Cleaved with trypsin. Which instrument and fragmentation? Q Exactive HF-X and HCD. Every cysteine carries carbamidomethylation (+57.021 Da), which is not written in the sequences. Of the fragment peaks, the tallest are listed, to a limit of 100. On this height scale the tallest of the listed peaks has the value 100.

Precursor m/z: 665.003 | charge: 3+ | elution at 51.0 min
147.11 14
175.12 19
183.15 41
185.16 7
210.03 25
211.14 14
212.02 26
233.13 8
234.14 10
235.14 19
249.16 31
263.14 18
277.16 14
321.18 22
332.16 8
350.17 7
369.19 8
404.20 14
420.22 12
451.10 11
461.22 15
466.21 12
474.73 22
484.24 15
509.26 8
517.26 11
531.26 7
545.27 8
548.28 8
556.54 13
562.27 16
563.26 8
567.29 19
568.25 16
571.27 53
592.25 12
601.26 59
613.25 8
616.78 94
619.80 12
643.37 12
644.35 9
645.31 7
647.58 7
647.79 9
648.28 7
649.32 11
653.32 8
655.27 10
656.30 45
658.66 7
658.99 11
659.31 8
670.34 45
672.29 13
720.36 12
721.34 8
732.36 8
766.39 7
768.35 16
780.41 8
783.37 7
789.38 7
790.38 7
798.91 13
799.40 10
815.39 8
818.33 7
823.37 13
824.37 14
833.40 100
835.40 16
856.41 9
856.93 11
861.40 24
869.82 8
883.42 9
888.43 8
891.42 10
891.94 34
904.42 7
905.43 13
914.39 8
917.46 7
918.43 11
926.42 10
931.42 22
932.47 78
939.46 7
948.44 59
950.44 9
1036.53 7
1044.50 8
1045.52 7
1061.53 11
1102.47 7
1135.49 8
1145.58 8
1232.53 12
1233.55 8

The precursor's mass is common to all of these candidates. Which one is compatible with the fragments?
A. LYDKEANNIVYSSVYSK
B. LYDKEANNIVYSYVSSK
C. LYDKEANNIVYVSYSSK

C

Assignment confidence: 99%
Fragment matches: 147.11 -> y1+ | 234.14 -> y2+ | 321.18 -> y3+ | 484.24 -> y4+ | 571.27 -> y5+ | 670.34 -> y6+ | 833.40 -> y7+ | 932.47 -> y8+ | 277.16 -> b2+ | 649.32 -> b5+ | 720.36 -> b6+ | 948.44 -> b8+ | 474.73 -> b8++ | 1061.53 -> b9+ | 531.26 -> b9++ | 653.32 -> y6-NH3+ | 815.39 -> y7-H2O+ | 931.42 -> b8-NH3+ | 466.21 -> b8-NH3++ | 1044.50 -> b9-NH3+ | 249.16 -> a2+ | 332.16 -> int(YVS-H2O) | 350.17 -> int(YVS)